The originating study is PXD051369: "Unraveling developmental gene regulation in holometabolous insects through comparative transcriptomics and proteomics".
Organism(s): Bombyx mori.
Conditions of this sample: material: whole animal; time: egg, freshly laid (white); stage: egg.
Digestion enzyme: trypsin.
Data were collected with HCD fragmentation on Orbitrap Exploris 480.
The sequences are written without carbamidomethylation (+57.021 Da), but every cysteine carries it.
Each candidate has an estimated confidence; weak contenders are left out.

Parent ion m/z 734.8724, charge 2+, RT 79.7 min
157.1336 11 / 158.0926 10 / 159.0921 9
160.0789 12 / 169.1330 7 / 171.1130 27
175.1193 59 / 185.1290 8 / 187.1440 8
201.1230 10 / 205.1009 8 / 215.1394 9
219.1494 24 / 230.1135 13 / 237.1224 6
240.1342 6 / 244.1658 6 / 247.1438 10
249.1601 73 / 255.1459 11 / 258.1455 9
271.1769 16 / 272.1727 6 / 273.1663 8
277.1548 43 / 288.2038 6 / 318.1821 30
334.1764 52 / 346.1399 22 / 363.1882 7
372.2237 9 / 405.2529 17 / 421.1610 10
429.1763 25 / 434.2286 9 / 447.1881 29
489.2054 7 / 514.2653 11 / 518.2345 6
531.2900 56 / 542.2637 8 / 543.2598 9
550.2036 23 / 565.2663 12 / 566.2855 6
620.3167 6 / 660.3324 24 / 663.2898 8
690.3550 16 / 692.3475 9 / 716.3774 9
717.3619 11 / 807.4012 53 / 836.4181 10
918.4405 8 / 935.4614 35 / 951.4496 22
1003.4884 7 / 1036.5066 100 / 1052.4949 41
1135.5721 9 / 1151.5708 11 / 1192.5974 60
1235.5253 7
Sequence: YLGVTQFEPTSAR
Confidence: 0.99
Other contenders: none close
Calculated mass: 1467.7358 Da; Error: -3.8 ppm; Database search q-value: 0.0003; Residues whose order the peaks leave open: Y1-L2, P9-A12
Ions assigned: y1-NH3 = 158.0926, int. LG = 171.1130, y1 = 175.1193, int. VT = 201.1230, int. TQ = 230.1135, int. GVT-H2O = 240.1342, a2 = 249.1601, int. GVT = 258.1455, b2 = 277.1548, b3 = 334.1764, y5-NH3 = 514.2653, y5 = 531.2900, y6 = 660.3324, y7 = 807.4012, y8-NH3 = 918.4405, y8 = 935.4614, y9 = 1036.5066, y10 = 1135.5721, y11 = 1192.5974